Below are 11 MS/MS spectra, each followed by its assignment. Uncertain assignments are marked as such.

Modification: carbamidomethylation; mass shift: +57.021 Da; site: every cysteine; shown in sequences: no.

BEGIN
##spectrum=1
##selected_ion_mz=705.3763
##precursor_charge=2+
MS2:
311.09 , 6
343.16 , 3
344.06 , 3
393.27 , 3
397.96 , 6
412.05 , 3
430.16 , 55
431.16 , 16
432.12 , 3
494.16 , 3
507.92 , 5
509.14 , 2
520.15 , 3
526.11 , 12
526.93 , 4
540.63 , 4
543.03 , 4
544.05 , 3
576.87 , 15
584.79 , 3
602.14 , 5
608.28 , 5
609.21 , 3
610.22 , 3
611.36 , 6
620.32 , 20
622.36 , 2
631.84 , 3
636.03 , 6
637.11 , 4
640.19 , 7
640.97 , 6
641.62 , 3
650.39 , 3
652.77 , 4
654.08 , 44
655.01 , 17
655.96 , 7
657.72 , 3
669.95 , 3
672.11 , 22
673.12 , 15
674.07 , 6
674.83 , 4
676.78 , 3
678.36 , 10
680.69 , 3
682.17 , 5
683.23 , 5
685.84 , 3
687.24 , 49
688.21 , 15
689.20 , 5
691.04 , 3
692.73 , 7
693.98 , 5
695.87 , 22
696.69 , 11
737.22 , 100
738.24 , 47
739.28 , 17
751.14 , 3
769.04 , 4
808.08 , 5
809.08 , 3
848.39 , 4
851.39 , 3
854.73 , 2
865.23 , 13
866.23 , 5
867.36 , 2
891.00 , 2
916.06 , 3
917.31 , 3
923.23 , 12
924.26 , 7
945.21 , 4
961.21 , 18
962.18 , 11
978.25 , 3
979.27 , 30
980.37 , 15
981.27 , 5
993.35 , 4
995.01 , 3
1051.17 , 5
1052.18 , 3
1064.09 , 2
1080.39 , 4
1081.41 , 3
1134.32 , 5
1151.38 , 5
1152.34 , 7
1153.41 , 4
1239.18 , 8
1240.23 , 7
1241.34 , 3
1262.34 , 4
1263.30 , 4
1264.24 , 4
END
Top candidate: EQASQQPPLPSVK via the M+1 peak
Confidence: very strong, 99%
Modified residues: none | Species: Ceratopteris richardii | Measured neutral mass: 1408.738 Da (M+1 peak)
Fragment ions: b3-H2O = 311.09 | b4-H2O = 397.96 | y4-H2O = 412.05 | y4 = 430.16 | y4 isotope = 431.16 | b5-H2O or y5-NH3 = 526.11 | y5 = 543.03 | b6-H2O = 654.08 | b6-H2O isotope = 655.01 | b6 = 672.11 | p-H2O++ = 695.87 | y7 = 737.22 | y7 isotope = 738.24 | b7-H2O = 751.14 | b7 = 769.04 | y8 = 865.23 | b9-H2O = 961.21 | b9-H2O isotope = 962.18 | b9 = 979.27 | b9 isotope = 980.37 | y9 = 993.35 | y10 = 1080.39 | y10 isotope = 1081.41 | y11 = 1151.38

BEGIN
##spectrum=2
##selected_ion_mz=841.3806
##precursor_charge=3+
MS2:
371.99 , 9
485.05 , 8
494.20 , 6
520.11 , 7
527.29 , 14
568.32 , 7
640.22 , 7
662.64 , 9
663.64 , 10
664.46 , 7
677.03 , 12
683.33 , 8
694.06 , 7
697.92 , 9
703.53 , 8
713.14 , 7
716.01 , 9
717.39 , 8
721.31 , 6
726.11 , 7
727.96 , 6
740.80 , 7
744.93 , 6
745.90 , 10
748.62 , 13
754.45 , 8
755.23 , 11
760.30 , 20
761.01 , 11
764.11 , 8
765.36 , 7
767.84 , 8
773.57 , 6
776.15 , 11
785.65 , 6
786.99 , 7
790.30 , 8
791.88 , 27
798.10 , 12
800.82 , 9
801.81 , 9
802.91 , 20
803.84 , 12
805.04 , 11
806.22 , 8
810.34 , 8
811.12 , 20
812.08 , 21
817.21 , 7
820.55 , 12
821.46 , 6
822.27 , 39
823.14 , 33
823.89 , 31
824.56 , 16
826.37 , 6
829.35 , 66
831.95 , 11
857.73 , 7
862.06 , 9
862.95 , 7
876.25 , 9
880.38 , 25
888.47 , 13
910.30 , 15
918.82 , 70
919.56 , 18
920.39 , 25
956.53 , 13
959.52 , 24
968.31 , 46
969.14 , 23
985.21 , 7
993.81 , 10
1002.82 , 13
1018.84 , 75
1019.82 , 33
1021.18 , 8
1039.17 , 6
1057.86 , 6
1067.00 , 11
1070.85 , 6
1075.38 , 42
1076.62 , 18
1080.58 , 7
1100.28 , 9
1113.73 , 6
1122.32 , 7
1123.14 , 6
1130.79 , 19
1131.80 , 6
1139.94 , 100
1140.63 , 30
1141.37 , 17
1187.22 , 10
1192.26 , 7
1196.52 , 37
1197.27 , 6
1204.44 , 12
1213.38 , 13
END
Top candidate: LEELTVNTTTTDEDLHM(ox)EEER via the M+1 peak
Confidence: very strong, 98%
Modified residues: oxidation on M17 | Species: Ceratopteris richardii | Measured neutral mass: 2521.120 Da (M+1 peak)
Fragment ions: b3 = 371.99 | b5-H2O = 568.32 | y12++ = 761.01 | b15-H2O++ or y6-NH3 = 829.35 | y14++ = 862.06 | y15++ = 918.82 | y7 = 959.52 | y16++ = 968.31 | y17++ = 1018.84 | y18++ = 1075.38 | y19++ = 1139.94 | y20++ = 1204.44

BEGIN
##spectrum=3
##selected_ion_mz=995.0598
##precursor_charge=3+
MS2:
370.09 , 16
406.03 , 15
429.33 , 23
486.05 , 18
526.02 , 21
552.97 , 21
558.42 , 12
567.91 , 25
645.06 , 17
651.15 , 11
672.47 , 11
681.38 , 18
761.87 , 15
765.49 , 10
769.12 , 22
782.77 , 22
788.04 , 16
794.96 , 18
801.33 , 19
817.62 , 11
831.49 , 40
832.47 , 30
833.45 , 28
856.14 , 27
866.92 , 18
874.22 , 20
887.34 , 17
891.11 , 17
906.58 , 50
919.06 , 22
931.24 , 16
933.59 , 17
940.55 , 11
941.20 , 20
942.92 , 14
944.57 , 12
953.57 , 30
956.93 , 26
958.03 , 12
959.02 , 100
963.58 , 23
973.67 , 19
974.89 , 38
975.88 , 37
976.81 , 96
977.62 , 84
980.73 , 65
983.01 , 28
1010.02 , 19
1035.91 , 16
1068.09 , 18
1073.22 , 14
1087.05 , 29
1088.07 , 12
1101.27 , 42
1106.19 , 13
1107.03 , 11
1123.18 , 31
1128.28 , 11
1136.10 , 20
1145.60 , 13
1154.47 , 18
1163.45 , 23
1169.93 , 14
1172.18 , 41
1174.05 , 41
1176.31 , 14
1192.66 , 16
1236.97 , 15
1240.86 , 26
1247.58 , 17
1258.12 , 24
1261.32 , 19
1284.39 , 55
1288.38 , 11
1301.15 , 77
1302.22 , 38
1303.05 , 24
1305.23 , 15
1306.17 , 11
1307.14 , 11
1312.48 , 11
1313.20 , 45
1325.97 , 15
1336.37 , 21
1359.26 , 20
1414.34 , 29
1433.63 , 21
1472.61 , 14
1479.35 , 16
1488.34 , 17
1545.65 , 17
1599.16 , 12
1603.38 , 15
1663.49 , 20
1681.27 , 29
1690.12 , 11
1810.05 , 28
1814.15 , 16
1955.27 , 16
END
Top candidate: SAAEGAGQDDAGAAEPMEAENPNSEDAM(ox)ET via the M+2 peak
Confidence: weak, 55%
Runners-up: something else - weak, 45%
Measured neutral mass: 2982.158 Da (M+2 peak)
Fragment ions: b7-H2O = 526.02 | b15++ = 651.15 | b17++ = 765.49 | b9-H2O = 769.12 | b13 = 1101.27 | y10-NH3 = 1106.19 | y10-NH3 isotope = 1107.03 | y10 = 1123.18 | b24++ = 1136.10 | b14 = 1172.18 | b26++ = 1258.12 | b27-H2O++ = 1284.39 | b15 = 1301.15 | b15 isotope = 1302.22 | y12-H2O = 1305.23 | y12-H2O isotope = 1306.17

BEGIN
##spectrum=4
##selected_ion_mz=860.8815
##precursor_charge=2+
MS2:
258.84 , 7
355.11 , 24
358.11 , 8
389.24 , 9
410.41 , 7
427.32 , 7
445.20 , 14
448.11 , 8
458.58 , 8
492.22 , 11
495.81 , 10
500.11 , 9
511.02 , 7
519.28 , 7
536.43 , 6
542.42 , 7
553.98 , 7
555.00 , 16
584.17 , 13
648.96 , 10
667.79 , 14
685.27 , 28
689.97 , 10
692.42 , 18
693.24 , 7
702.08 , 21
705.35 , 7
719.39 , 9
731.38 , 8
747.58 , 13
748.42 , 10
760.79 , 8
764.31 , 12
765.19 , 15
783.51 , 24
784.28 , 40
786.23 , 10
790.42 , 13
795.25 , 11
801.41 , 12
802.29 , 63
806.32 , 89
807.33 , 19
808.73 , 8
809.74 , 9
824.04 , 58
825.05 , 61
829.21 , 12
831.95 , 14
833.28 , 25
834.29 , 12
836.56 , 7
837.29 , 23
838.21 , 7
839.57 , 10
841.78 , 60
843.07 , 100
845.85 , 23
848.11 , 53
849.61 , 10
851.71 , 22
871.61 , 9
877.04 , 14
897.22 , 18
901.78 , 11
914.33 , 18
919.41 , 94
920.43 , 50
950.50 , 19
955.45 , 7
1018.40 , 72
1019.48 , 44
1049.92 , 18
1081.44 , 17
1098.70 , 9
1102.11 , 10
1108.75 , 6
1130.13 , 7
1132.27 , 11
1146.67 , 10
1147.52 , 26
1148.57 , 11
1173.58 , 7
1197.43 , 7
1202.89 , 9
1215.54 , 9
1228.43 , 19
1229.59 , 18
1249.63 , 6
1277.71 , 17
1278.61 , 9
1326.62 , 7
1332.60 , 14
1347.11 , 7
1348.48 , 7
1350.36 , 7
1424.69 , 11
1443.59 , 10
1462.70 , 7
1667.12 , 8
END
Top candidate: EENAEEVLNAETEDK via the M+1 peak
Confidence: very strong, 99%
Modified residues: none | Species: Ceratopteris richardii | Measured neutral mass: 1719.748 Da (M+1 peak)
Fragment ions: b2 = 258.84 | b3-H2O = 355.11 | b4-NH3 = 427.32 | y4 = 492.22 | b6-NH3 = 685.27 | y6 = 692.42 | y6 isotope = 693.24 | b6 = 702.08 | y13++ = 731.38 | b7-NH3 = 784.28 | b7 = 801.41 | y7 = 806.32 | y7 isotope = 807.33 | b8 = 914.33 | y8 = 919.41 | y8 isotope = 920.43 | y9 = 1018.40 | y9 isotope = 1019.48 | b10-H2O = 1081.44 | y10 = 1147.52 | y10 isotope = 1148.57 | b11 = 1228.43 | y13-H2O = 1443.59

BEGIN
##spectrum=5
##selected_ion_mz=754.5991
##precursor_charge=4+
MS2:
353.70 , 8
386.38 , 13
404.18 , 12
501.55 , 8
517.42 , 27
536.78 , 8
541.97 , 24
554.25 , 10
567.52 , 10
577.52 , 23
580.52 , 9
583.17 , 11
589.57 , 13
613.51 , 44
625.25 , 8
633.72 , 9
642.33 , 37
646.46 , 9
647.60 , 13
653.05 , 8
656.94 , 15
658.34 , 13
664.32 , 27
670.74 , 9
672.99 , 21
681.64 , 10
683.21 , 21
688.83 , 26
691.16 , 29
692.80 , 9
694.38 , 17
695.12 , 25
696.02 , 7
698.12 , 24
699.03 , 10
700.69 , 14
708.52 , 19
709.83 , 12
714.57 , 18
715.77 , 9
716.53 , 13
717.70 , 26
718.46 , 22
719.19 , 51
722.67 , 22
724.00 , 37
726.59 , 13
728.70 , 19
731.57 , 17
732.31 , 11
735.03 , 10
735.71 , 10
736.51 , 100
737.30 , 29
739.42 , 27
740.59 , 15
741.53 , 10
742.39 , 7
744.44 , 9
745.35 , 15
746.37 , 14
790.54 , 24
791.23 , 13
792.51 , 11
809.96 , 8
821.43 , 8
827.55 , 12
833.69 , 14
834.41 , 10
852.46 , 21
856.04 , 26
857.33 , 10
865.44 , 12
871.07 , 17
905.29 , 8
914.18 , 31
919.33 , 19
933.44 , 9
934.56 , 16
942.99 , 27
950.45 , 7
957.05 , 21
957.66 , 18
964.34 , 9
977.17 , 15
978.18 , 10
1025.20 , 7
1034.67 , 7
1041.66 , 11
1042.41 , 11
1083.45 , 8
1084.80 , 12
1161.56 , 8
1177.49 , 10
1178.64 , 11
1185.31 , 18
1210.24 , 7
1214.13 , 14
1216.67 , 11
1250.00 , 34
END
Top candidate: KQTEHEESLALEQENADESEAELQEK via the M+1 peak
Confidence: very strong, 99%
Modified residues: none | Species: Ceratopteris richardii | Measured neutral mass: 3014.367 Da (M+1 peak)
Fragment ions: y3 = 404.18 | y4 = 517.42 | b9++ = 541.97 | b10++ = 577.52 | b16+++ = 613.51 | y5 = 646.46 | b19+++ = 724.00 | b24+++ or y24-H2O+++ = 914.18 | b16++ = 919.33 | y8 = 933.44 | b17++ = 977.17 | b18++ = 1041.66 | y10 = 1177.49 | b21++ = 1185.31 | b22++ = 1250.00

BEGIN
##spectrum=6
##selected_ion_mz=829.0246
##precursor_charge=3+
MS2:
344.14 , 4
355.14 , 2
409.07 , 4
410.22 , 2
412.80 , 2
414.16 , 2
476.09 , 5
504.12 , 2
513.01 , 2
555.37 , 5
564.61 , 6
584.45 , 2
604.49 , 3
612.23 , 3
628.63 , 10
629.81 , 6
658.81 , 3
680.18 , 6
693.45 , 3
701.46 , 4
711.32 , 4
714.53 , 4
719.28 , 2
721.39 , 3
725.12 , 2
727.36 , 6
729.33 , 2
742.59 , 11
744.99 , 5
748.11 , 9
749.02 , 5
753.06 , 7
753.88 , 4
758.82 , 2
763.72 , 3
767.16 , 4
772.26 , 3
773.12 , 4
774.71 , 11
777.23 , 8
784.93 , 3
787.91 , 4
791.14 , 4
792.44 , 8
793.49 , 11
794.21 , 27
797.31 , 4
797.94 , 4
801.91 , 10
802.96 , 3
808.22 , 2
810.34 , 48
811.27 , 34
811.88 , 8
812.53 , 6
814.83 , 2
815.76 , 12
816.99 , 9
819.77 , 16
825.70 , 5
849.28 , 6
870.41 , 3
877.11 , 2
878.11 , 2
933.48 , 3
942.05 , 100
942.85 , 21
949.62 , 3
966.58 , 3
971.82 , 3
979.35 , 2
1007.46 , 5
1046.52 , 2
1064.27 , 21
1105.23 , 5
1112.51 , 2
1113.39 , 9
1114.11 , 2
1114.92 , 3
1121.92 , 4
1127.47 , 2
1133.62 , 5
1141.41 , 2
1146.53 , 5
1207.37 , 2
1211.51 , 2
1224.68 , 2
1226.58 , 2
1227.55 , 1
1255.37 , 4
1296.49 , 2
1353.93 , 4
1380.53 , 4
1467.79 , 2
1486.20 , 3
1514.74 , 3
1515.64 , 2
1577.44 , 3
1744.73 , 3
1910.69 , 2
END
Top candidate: EEVDEPAEEAEEPQEDEEKPR via the M+1 peak
Confidence: very strong, 99%
Modified residues: none | Species: Ceratopteris richardii | Measured neutral mass: 2484.052 Da (M+1 peak)
Fragment ions: y16+++ or y10++ = 628.63 | y11++ = 693.45 | y13++ = 793.49 | y16++ = 942.05 | y18++ = 1064.27 | y19++ = 1113.39

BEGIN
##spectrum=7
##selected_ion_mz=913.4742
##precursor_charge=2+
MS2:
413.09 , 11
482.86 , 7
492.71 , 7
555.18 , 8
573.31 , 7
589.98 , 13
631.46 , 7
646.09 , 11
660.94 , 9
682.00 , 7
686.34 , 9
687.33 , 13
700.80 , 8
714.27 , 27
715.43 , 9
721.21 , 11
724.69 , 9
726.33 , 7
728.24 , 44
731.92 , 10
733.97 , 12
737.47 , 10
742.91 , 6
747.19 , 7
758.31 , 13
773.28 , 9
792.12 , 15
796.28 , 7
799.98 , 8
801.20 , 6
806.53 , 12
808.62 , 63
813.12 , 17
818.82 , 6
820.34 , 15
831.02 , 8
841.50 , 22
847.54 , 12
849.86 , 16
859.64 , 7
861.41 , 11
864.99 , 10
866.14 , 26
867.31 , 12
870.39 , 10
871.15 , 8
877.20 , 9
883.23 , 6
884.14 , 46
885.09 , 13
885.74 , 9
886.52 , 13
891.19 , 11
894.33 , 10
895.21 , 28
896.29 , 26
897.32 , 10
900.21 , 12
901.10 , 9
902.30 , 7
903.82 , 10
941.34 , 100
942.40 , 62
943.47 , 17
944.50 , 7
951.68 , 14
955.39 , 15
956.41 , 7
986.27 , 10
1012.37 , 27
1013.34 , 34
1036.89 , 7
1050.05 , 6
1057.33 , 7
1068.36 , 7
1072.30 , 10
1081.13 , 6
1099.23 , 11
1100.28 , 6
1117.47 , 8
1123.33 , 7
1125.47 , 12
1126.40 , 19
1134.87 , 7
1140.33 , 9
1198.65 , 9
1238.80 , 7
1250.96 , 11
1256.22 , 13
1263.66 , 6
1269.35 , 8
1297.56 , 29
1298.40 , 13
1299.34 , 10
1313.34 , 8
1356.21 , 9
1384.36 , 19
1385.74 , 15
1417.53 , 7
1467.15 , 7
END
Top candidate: YGGYSGDLAPASALEILK via the M+1 peak
Confidence: strong, 90%
Modified residues: none | Species: Ceratopteris richardii | Measured neutral mass: 1824.934 Da (M+1 peak)
Fragment ions: b7-H2O = 682.00 | y6 = 686.34 | y7 = 773.28 | b8 = 813.12 | b9-H2O = 866.14 | b9-H2O isotope = 867.31 | b9 = 884.14 | b9 isotope = 885.09 | p-H2O++ = 903.82 | y9 = 941.34 | y9 isotope = 942.40 | y10 = 1012.37 | y11 = 1125.47 | y13 = 1297.56 | y13 isotope = 1298.40

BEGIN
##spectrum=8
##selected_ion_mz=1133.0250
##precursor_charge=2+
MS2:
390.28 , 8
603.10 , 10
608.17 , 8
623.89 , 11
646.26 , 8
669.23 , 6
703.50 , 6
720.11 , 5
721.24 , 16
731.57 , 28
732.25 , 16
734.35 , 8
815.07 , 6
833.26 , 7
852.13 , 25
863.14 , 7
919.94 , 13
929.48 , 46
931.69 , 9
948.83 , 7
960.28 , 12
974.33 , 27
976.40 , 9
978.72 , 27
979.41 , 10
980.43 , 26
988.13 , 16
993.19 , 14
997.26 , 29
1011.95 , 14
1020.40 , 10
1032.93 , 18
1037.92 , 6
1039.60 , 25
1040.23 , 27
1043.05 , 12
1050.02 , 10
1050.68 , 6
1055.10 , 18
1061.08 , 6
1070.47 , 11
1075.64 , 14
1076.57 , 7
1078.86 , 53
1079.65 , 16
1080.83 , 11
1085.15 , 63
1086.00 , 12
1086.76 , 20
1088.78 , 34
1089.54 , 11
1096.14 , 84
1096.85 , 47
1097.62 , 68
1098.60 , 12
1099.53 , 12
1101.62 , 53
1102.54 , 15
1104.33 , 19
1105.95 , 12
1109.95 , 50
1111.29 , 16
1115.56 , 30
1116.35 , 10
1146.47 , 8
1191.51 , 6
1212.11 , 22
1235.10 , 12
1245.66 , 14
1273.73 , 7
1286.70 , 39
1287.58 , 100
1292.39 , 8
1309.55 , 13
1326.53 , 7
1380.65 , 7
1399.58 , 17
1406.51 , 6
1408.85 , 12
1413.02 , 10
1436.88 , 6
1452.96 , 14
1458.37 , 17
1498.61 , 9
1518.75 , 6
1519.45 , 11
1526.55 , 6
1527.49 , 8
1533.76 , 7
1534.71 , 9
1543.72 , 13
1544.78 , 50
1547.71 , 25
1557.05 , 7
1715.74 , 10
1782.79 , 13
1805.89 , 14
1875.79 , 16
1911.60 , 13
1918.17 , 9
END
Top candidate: TTEEFIEQPSEN(deam)QPMIQDK
Confidence: very weak, 20%
Runners-up: TTEEFIEQPSENQPMIQDK via the M+1 peak - very weak, 20%; something else - weak, 60%
Measured neutral mass: 2264.035 Da
Fragment ions, taking the likeliest candidate: y3 = 390.28 | b5 = 608.17 | b6-H2O = 703.50 | b6 = 721.24 | y6 = 731.57 | y8 = 974.33 | b8 = 978.72 | b9 = 1075.64 | b9 isotope = 1076.57 | b11-H2O = 1273.73 | y11 = 1287.58 | b12 = 1406.51 | b13 = 1534.71 | y13 = 1544.78 | b16 = 1875.79

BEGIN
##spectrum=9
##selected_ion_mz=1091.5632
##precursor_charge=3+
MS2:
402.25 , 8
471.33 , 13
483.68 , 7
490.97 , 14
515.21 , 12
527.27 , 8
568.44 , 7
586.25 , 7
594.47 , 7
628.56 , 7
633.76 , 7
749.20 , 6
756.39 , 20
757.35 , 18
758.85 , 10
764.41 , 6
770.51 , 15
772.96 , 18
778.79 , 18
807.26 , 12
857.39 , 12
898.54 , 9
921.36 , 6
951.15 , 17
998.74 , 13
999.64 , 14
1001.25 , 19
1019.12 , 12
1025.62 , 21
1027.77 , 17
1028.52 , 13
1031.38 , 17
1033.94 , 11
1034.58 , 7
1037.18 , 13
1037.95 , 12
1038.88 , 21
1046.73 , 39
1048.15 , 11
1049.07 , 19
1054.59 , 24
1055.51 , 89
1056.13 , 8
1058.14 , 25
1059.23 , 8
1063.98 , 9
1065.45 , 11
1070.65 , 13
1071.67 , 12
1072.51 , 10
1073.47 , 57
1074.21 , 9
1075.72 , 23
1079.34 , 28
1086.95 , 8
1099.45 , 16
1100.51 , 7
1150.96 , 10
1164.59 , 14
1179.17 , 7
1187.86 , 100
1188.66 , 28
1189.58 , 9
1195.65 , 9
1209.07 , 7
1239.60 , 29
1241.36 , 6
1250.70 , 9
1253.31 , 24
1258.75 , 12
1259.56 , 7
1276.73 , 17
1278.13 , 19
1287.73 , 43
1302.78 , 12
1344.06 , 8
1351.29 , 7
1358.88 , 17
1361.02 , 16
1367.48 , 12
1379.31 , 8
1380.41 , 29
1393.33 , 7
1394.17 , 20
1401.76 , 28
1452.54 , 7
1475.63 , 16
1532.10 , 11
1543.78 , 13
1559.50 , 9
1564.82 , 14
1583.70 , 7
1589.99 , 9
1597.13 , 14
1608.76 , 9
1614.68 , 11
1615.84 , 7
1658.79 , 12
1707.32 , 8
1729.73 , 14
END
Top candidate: VSQSIAIAKPPPLQ(deam)IDPTDSDPGSTPSTPGAAR
Confidence: moderate, 70%
Runners-up: VSQSIAIAKPPPLQIDPTDSDPGSTPSTPGAAR via the M+1 peak - very weak, 25%
Species: Ceratopteris richardii | Measured neutral mass: 3271.668 Da
Fragment ions, taking the likeliest candidate: b4 = 402.25 | y5 = 471.33 | b5 = 515.21 | b6-H2O = 568.44 | b6 = 586.25 | y8 = 756.39 | y16++ = 758.85 | b8 = 770.51 | b15++ = 772.96 | y17++ = 807.26 | y9 = 857.39 | b9 = 898.54 | y19++ = 921.36 | y24-H2O++ = 1179.17 | y24++ = 1187.86 | y13-H2O = 1195.65 | b24++ = 1209.07 | y26++ = 1287.73 | b13 = 1302.78 | y27++ = 1344.06 | b27++ = 1351.29 | b28++ = 1401.76 | y31++ = 1543.78

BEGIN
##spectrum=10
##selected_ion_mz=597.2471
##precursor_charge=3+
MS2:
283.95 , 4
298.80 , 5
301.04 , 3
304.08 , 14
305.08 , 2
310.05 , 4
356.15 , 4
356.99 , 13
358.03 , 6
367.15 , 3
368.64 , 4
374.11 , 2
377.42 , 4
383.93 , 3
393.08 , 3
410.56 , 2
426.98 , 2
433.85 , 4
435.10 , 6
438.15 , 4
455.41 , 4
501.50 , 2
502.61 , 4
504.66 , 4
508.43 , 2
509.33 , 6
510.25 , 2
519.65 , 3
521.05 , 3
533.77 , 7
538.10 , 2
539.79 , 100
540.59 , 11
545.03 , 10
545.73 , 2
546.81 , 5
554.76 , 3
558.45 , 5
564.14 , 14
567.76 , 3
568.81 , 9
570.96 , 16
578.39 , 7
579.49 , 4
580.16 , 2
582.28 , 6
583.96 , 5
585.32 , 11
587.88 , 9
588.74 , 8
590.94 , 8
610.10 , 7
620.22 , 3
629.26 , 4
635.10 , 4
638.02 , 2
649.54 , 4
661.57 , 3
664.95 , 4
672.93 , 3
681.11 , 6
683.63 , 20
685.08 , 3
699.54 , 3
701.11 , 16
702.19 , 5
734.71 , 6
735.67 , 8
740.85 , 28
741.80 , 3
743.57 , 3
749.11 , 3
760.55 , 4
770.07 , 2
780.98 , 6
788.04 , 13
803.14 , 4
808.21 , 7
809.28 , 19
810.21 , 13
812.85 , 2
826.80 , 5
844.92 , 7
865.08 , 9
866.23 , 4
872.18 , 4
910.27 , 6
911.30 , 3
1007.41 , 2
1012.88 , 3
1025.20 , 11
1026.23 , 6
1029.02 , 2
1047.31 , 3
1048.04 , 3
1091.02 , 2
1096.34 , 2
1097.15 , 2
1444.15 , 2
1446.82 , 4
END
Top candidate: TAHDFESHDDTTEER
Confidence: very strong, 99%
Modified residues: none | Measured neutral mass: 1788.719 Da | Specificity: one end was not made by the enzyme
Fragment ions: y2 = 304.08 | b3 = 310.05 | y8++ = 501.50 | y13+++ = 539.79 | y9++ = 545.03 | y5 = 635.10 | y11++ = 683.63 | b6 = 701.11 | b6 isotope = 702.19 | y12++ = 740.85 | b7 = 788.04 | b14++ = 808.21 | y13++ = 809.28 | y7 = 865.08 | y7 isotope = 866.23

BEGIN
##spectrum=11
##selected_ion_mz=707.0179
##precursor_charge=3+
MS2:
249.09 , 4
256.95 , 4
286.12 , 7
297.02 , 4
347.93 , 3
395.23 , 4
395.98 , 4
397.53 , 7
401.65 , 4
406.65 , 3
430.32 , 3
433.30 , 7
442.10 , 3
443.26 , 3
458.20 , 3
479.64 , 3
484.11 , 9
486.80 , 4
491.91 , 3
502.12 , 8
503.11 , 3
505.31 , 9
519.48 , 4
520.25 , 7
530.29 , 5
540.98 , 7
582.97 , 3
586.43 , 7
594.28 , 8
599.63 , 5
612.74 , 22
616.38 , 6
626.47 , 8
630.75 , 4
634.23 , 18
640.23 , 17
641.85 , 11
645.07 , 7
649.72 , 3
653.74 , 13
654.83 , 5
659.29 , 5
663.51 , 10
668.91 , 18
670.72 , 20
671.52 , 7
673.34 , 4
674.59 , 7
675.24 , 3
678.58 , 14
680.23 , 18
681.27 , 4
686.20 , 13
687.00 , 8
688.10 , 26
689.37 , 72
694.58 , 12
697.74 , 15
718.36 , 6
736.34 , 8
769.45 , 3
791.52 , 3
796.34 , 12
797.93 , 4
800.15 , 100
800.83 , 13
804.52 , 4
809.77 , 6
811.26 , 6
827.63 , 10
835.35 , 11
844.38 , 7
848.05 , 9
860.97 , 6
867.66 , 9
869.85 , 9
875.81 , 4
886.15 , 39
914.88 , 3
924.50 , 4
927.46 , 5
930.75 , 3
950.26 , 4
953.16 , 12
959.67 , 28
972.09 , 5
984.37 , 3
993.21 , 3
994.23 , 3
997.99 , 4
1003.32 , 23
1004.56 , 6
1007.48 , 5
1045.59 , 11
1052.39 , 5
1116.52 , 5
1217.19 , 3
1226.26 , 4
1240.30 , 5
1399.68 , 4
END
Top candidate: ISM(ox)TAPVLTEEKPADGGSGGGK via the M+1 peak
Confidence: very strong, 99%
Modified residues: oxidation on M3 | Species: Ceratopteris richardii | Measured neutral mass: 2118.032 Da (M+1 peak)
Fragment ions: b5-H2O or y7-NH3 = 502.12 | b5 = 520.25 | y8 = 634.23 | y20+++ = 640.23 | y17++ = 800.15 | b15++ = 800.83 | y18++ = 835.35 | y19++ = 886.15 | y20++ = 959.67 | y21++ = 1003.32

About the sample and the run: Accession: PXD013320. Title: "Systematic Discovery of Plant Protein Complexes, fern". The sample was obtained from Ceratopteris richardii. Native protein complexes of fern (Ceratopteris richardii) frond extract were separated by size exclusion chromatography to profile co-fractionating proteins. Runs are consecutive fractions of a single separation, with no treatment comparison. The protease used was trypsin. Which instrument? Orbitrap Fusion. Expect fragment mass errors of up to 0.5 m/z.